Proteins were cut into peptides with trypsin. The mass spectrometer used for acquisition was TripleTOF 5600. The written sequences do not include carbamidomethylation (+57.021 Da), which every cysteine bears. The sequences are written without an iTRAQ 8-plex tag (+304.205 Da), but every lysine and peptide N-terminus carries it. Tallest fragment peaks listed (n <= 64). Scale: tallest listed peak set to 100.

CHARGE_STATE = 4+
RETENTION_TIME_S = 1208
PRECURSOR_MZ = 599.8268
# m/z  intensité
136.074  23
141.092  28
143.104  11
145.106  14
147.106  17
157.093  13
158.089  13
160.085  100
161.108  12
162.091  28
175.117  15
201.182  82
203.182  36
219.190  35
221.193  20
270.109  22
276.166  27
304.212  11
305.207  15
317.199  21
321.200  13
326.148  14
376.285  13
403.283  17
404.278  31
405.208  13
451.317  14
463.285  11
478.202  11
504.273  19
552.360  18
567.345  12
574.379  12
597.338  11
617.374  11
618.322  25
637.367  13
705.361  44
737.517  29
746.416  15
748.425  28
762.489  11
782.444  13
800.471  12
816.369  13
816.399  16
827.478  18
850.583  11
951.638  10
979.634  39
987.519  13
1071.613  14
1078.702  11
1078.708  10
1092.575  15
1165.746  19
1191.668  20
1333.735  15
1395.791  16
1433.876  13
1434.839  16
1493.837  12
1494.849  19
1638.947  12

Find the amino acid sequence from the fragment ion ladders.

The neutral mass of the precursor (m/z 599.8268, 4+) is 2395.278 Da.

y series, C-terminal residue first, counted from water plus a proton (19.018):
y1 175.117: +156.099 = R
y2 276.166: +101.049 = T
y3 405.208: +129.042 = E
y4 504.273: +99.065 = V
y5 618.322: +114.049 = N
y6 705.361: +87.039 = S
MH+ - last y ion: 1690.92 = an open gap

b series | from N-terminus | start H+ (1.007):
b1 737.517: +736.510 = K(+304.21) with the terminal +304.21
b2 850.583: +113.066 = L/I
b3 979.634: +129.051 = E
b4 1078.708: +99.074 = V
b5 1165.746: +87.038 = S
b? 1434.839: +269.093 = an open gap

Joining the ladders at b 1434.839 and y 705.361: 257.09 = a gap, perhaps C(+57.02) + P, or E + Q

Result: KLEVS[gap 269.093][gap 257.09]SNVETR, incomplete where a mass is shown. Mass does not tell L from I, so L stands for either.

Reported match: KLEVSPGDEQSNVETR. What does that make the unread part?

- PGD: calculated 269.101, observed 269.093
- EQ: calculated 257.101, observed 257.09
Peptide mass: 2395.280 Da (calculated).

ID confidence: 99%
Assignments: 175.12 -> y1; 276.17 -> y2; 405.21 -> y3; 504.27 -> y4; 618.32 -> y5; 705.36 -> y6; 737.52 -> b1; 850.58 -> b2; 979.63 -> b3; 1078.71 -> b4; 1165.75 -> b5; 1434.84 -> b8; 782.44 -> b9^2; 158.09 -> y1-NH3; 816.40 -> y7-NH3; 574.38 -> b5-H2O^2; 951.64 -> a3; 270.11 -> int. PGD